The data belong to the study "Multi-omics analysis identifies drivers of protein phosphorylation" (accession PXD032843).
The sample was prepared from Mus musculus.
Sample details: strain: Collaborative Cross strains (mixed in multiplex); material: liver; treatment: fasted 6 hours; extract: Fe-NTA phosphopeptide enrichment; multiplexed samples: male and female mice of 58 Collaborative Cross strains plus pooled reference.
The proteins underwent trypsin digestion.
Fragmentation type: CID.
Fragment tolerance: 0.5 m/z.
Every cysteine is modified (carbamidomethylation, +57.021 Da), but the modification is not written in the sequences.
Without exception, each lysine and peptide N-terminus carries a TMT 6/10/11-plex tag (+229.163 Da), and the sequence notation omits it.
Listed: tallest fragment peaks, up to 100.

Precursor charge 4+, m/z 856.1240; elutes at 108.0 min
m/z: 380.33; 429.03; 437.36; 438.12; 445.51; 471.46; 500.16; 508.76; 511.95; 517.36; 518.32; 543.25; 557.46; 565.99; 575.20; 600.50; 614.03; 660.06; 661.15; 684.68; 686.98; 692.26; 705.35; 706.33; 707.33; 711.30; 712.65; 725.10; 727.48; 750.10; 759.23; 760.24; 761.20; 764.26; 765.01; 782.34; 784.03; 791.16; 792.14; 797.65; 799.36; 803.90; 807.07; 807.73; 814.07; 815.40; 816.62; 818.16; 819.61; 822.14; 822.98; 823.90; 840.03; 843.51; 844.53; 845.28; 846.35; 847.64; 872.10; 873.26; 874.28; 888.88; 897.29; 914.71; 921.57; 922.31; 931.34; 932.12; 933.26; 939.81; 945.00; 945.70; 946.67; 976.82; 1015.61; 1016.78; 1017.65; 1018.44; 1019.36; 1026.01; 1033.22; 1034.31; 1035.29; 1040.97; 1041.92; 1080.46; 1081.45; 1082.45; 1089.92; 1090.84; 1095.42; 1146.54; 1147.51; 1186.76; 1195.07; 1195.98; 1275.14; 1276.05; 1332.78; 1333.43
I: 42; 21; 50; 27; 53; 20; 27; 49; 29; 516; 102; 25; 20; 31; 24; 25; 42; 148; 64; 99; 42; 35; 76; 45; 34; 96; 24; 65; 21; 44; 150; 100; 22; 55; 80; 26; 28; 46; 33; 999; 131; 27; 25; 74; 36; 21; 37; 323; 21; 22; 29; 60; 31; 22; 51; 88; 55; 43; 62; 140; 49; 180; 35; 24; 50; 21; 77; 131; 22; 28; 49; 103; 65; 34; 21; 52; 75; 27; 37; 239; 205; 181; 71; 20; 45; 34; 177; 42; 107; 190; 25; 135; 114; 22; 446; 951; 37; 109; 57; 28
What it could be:
1. TNTNVNCPIECFM(ox)PLDVQADRDDS(ph)RE	confident
Monoisotopic mass: 3420.4625 Da
Precursor error: +1.3 ppm
Bonds covered: 6 of 25
Organism: Mus musculus
Explained peaks: b7^2+ = 517.36 | y19^2+ = 1195.07 | b7 = 1033.22 | b5 or y6-98 = 759.23 | b4 = 660.06 | b6 = 873.26 | y18^2+ = 1146.54 | y17^2+ = 1089.92 | y15^2+ = 945.70 | a6 = 845.28 | b4 isotope = 661.15